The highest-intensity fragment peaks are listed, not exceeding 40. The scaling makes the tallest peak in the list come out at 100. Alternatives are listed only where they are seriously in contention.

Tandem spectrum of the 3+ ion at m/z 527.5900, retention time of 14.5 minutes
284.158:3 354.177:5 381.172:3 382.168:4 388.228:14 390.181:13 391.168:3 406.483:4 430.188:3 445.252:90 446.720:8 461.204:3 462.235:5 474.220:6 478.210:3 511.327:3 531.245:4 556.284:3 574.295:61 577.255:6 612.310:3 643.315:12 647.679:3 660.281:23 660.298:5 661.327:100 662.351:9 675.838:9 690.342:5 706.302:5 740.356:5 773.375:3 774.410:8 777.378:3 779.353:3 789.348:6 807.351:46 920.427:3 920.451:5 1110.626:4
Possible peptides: {"TEDKGEFLSEGGGVR": 0.99}
Modifications: none
Precursor error: +0.2 ppm
Explained intensity: 80%
From protein: Fibrinogen alpha chain (Fga, E9PV24)
Position in protein: 22-36
Taxon: Mus musculus
Measured neutral mass: 1579.748 Da
Peaks accounted for: y(4) 388.228, y(5) 445.252, internal KGEF 462.235, b(4) 474.220, b(5) 531.245, y(6)-H2O 556.284, y(6) 574.295, y(7)-H2O 643.315, b(6) 660.281, y(7) 661.327, y(13)^2 675.838, y(14)^2 740.356, y(8) 774.410, a(7) 779.353, b(7)-H2O 789.348, b(7) 807.351, b(8) 920.427

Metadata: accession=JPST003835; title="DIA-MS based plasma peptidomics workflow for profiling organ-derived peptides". Sample: Mus musculus. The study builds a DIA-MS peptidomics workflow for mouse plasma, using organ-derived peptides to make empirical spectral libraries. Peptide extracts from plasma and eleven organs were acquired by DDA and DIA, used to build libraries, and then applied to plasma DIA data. Endogenous peptide extraction from mouse plasma (6 µL equivalent) and organs (400 µg equivalent); timsTOF HT LC-MS with DDA and DIA acquisition; some liver DDA runs compare precursor charge ranges 1-5 and 2-5. Recorded for this sample: material: kidney; extract: endogenous peptide extract. No protease step here; the peptides were measured undigested. Data acquired on timsTOF HT.